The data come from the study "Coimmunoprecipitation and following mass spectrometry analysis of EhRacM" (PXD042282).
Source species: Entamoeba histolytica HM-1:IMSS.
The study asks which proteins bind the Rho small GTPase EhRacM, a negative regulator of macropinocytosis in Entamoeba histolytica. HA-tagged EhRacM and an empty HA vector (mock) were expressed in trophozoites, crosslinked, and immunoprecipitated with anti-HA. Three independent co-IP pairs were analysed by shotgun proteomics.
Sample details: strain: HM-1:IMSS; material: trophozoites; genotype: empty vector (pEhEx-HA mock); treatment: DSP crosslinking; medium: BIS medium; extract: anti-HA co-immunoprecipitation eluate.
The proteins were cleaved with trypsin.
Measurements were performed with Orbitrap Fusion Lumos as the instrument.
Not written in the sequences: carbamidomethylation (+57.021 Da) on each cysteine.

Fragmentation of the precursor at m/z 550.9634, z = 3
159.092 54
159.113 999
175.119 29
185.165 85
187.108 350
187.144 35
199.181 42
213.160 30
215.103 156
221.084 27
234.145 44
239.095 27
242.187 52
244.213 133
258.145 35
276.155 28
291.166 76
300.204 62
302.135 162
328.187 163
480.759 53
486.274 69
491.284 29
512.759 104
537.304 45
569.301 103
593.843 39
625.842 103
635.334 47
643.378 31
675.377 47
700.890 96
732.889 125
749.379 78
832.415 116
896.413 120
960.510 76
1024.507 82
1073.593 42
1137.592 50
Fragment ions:
  234.145 y2
  291.166 y3
  491.284 y5
  635.334 y7
  749.379 y8
  896.413 y9
  1024.507 y10
  512.759 y10^2+
  1137.592 y11
  569.301 y11^2+
  625.842 y12^2+
  675.377 y13^2+
  732.889 y14^2+
  187.108 b2
  302.135 b3
  832.415 y9-CH4SO
  960.510 y10-CH4SO
  480.759 y10-CH4SO^2+
  1073.593 y11-CH4SO
  537.304 y11-CH4SO^2+
  593.843 y12-CH4SO^2+
  643.378 y13-CH4SO^2+
  700.890 y14-CH4SO^2+
  159.113 a2
  185.165 int(VL-CO)
  213.160 int(VL)
  215.103 int(VD)
  242.187 int(LK)
  258.145 int(SLG)
  328.187 int(DVL)
Best hit: SVDVLLKM(ox)NGSSLGSK
Certainty: 0.99
Competing matches: none found
Mods: oxidation on M8
Precursor error: +1.5 ppm
Bond coverage: 11 of 15